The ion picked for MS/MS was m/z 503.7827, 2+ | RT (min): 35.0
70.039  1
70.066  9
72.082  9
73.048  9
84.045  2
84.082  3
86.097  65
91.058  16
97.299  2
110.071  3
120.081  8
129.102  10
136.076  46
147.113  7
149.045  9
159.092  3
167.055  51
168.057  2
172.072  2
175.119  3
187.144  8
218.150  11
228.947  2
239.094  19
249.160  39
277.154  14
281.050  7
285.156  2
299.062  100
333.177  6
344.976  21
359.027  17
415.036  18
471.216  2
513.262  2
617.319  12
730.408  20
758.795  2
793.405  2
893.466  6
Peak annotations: 86.097 = imm(L/I), 136.076 = imm(Y), 249.160 = a2, 730.408 = y7, 277.154 = b2, 617.319 = y6, 218.150 = y2, 129.102 = y1-18, 147.113 = y1, 333.177 = y3, 893.466 = y8, 84.082 = imm(K-17), 285.156 = internal-LGN
Plausible peptides:
1) LYLGNLDAK (99%)
Chemical formula: C46H75N11O14 | Monoisotopic mass: 1005.5495 Da | Precursor error: +1.3 ppm | Explained intensity: 42% | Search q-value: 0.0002 | From protein: GDP-mannose 4,6-dehydratase (gmd, A0A0H3C5Y5) | Position in protein: 221-229 | Species: Caulobacter vibrioides | Measured neutral mass: 1005.551 Da | Order taken from the database: G4-L6

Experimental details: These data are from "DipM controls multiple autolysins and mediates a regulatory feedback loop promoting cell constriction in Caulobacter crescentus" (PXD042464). Organism: Caulobacter vibrioides. Conditions of this sample: strain: NA1000 derivative; material: cells; extract: anti-FLAG co-immunoprecipitation after formaldehyde crosslinking. Protein cleavage by trypsin. Instrument: Q Exactive Plus, HCD.